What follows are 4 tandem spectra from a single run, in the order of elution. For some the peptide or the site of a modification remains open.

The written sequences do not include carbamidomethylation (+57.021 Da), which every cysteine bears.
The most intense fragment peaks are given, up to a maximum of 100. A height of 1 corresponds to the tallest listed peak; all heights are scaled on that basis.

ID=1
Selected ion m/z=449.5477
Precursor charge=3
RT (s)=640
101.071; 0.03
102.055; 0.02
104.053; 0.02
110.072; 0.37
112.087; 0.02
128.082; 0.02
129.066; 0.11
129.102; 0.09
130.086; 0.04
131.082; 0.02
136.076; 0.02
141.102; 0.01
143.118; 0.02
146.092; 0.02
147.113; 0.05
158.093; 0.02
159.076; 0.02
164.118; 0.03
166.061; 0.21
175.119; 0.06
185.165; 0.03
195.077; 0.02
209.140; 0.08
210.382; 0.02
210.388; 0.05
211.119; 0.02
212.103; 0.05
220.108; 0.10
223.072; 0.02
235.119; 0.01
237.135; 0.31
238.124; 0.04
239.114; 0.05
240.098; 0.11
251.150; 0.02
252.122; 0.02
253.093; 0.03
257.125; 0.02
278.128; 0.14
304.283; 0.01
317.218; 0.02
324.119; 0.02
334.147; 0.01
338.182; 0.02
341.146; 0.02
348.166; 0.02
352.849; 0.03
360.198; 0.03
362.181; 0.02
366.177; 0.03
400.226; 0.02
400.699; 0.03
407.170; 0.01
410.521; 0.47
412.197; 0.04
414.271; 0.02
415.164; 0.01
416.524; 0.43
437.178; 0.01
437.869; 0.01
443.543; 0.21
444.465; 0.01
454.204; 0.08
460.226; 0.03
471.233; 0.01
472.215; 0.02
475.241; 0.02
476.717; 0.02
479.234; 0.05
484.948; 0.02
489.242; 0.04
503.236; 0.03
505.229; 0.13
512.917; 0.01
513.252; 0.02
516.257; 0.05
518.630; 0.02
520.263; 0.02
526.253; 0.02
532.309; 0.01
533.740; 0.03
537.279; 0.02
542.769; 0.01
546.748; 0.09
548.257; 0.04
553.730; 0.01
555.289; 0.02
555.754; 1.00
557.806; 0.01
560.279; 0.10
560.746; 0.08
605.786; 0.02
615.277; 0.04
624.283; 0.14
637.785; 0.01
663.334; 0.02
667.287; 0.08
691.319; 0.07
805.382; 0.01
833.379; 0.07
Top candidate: VHTGERPYECV
Posterior probability: 90%
Also possible: -
Explained intensity: 49%; Cleavages seen: 7 of 10
Annotation:
  102.055 Imm-E
  110.072 Imm-H
  112.087 Imm-R-NH3
  131.082 internal TG-CO
  136.076 Imm-Y
  159.076 internal TG
  209.140 a2
  237.135 b2
  338.182 b3
  412.197 y6++
  416.524 y10+++
  443.543 p-H2O+++
  476.717 y7++
  505.229 y8++
  526.253 b9-H2O++
  546.748 y9-H2O++
  555.754 y9++
  615.277 b10++
  624.283 y10++
  663.334 b6-NH3
  667.287 y5

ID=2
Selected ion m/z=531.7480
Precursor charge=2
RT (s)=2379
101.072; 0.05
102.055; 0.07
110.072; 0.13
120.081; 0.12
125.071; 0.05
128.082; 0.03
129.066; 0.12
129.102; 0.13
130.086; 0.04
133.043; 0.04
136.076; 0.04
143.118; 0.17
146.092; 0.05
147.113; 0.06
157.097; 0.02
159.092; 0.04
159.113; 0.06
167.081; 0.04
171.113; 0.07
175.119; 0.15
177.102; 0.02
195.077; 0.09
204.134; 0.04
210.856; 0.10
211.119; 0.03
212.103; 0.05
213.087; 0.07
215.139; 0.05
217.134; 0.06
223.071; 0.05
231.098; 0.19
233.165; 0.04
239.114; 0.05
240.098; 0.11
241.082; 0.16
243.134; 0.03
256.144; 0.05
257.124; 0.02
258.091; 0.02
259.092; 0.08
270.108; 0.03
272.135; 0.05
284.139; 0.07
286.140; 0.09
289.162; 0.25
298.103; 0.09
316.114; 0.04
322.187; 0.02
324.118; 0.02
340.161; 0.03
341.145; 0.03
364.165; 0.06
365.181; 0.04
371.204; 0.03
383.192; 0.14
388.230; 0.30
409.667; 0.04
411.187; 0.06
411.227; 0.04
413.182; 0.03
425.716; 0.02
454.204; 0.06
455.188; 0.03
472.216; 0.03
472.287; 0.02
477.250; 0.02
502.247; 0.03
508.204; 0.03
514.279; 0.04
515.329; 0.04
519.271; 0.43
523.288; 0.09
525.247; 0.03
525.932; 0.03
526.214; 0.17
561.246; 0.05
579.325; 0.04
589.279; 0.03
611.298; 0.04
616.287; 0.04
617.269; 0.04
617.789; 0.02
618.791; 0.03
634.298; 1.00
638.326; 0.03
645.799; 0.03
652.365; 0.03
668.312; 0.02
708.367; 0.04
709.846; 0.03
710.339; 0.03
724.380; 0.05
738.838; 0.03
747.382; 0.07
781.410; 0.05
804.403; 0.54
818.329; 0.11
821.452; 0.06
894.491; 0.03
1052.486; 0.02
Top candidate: EEGLDMVNR
Posterior probability: 99%
Also possible: -
Explained intensity: 53%; Cleavages seen: 7 of 8
Annotation:
  102.055 a1
  143.118 internal GL-CO
  171.113 internal GL
  175.119 y1
  231.098 a2
  241.082 b2-H2O
  259.092 b2
  272.135 y2-NH3
  286.140 internal GLD
  289.162 y2
  298.103 b3-H2O
  316.114 b3
  371.204 y3-NH3
  388.230 y3
  411.187 b4-H2O
  502.247 y4-NH3
  519.271 y4
  526.214 b5-H2O
  616.287 y5-H2O
  617.269 y5-NH3
  634.298 y5
  747.382 y6
  804.403 y7

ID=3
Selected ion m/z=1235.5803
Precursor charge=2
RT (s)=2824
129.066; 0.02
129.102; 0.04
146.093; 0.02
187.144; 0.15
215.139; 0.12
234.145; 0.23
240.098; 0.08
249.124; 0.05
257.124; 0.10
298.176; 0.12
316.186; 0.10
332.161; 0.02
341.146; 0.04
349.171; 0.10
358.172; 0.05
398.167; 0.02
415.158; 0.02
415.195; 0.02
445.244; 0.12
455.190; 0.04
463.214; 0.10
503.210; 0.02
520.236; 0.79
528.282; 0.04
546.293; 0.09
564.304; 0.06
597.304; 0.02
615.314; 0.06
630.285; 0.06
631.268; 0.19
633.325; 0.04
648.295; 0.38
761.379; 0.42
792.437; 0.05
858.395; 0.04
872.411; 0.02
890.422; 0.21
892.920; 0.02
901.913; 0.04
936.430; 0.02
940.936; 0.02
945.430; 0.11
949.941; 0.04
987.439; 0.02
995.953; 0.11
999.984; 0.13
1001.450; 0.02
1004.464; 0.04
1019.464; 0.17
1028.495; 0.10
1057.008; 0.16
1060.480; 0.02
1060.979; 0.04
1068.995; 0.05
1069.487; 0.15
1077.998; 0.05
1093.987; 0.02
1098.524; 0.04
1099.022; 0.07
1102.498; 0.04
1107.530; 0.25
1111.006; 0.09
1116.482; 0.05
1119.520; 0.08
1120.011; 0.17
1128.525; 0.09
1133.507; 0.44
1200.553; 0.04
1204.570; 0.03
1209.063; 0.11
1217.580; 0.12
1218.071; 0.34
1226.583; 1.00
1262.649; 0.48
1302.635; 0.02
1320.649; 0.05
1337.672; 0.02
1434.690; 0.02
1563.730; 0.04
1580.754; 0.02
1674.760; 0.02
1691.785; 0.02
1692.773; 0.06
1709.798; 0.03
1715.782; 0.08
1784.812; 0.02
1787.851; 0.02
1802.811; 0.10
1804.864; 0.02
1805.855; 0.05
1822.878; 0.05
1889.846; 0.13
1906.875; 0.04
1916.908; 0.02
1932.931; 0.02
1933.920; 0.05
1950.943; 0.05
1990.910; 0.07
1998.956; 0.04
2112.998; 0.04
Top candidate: ADQ[+0.9840]RTITFTSSKNEELQGNDSK
Posterior probability: 90%
Also possible: -
Explained intensity: 56%; Cleavages seen: 11 of 21
Annotation:
  129.102 y1-H2O
  187.144 internal TI-CO
  215.139 internal TI
  234.145 y2
  249.124 internal TF
  298.176 internal TIT-H2O
  316.186 internal TIT
  349.171 y3
  415.158 internal QGND
  455.190 b4-NH3
  463.214 y4
  503.210 y5-NH3
  520.236 y5
  630.285 y6-H2O
  631.268 y6-NH3
  648.295 y6
  761.379 y7
  872.411 y8-H2O
  890.422 y8
  892.920 y16++
  999.984 y18++
  1001.450 y9-H2O
  1019.464 y9
  1116.482 y10-NH3
  1133.507 y10
  1226.583 p-H2O++
  1320.649 b12-NH3
  1337.672 b12
  1434.690 b13-NH3
  1563.730 b14-NH3
  1580.754 b14
  1691.785 b15-H2O
  1692.773 b15-NH3
  1709.798 b15
  1804.864 b16-H2O
  1805.855 b16-NH3
  1822.878 b16
  1932.931 b17-H2O
  1933.920 b17-NH3
  1950.943 b17
  1998.956 y18

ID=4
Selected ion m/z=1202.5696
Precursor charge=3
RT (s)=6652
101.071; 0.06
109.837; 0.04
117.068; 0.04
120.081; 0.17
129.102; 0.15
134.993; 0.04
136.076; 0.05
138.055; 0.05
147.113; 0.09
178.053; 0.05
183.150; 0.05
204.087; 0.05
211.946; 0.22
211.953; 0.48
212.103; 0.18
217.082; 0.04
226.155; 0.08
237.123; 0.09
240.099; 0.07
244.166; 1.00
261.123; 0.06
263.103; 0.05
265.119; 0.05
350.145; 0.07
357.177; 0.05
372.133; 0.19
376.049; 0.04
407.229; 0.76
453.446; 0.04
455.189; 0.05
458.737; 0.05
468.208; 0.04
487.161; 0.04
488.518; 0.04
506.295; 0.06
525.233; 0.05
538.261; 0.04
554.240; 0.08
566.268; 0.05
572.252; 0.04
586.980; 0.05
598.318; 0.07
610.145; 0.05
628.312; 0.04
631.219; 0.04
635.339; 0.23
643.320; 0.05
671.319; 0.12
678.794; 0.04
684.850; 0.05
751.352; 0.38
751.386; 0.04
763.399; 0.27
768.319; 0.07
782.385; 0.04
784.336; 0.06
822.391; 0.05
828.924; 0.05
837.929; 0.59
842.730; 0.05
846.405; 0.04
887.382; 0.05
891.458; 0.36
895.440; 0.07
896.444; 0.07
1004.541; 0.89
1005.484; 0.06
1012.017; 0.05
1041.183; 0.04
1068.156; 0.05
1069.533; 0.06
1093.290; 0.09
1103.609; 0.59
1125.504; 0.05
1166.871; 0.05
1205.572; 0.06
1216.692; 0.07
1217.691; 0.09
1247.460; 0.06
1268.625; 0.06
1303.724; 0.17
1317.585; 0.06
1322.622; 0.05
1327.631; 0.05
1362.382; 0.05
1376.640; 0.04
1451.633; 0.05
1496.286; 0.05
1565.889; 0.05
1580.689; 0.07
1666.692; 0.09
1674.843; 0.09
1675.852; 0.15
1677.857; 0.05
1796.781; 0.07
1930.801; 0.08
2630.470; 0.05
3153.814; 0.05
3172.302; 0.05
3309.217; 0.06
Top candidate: [+43.0058]-REKTYPYNETKESFDPNCSLVIQQEVYPK
Posterior probability: 75%
Also possible: REKTYPYNETK[+43.0058]ESFDPNCSLVIQQEVYPK, 15%
Annotation (first sequence):
  101.071 Imm-Q
  120.081 Imm-F
  129.102 y1-H2O
  136.076 Imm-Y
  147.113 y1
  212.103 internal PN
  217.082 internal ES
  226.155 y2-H2O
  237.123 internal TY-CO
  244.166 y2
  261.123 internal YP
  263.103 internal FD
  265.119 internal TY
  357.177 internal QEV
  372.133 internal PNC
  407.229 y3
  487.161 internal DPNC
  506.295 y4
  525.233 internal TYPY
  572.252 internal PNCSL
  635.339 y5
  671.319 internal PNCSLV
  763.399 y6
  828.924 y14-H2O++
  837.929 y14++
  891.458 y7
  895.440 y15++
  1004.541 y8
  1103.609 y9
  1216.692 y10
  1217.691 y10 isotope
  1303.724 y11
  1674.843 y14
  1675.852 y14 isotope

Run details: The analysed material came from Homo sapiens. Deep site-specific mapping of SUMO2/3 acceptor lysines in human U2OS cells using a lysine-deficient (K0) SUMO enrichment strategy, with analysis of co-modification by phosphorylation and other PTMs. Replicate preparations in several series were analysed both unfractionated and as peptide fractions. Sample details: strain: U2OS; material: cells; method: Q Exactive HF. Fragmentation method: HCD.